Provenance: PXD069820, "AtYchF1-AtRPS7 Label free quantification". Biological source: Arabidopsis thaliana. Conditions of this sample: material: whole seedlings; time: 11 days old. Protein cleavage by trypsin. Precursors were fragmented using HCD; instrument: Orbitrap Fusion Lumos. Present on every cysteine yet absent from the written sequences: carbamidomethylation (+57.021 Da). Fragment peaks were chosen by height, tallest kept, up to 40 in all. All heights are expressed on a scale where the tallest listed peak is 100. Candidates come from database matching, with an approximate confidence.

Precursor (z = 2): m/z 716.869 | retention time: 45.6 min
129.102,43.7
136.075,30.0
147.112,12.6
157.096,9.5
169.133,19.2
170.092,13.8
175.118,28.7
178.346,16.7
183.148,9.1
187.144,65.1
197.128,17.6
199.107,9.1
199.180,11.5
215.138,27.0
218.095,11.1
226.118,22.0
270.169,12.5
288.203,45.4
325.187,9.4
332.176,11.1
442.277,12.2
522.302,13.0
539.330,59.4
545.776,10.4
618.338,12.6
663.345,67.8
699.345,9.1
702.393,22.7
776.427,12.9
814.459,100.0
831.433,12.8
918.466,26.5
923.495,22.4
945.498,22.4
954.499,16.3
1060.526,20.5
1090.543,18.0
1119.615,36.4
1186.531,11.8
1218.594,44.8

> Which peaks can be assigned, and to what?
814.46 = y7; 187.14 = a2; 288.20 = y2; 1218.59 = y11; 175.12 = y1; 215.14 = b2; 945.50 = y8; 1060.53 = y9; 197.13 = b2-H2O; 618.34 = y5

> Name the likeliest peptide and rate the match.
TLGTDMPVMAQIR
Confidence in the match: 0.99
Likely also present: EGNTEEEDKPVFLPYDLR (3+), giving 663.35 = y5; 776.43 = y6; 923.50 = y7; 1119.62 = y9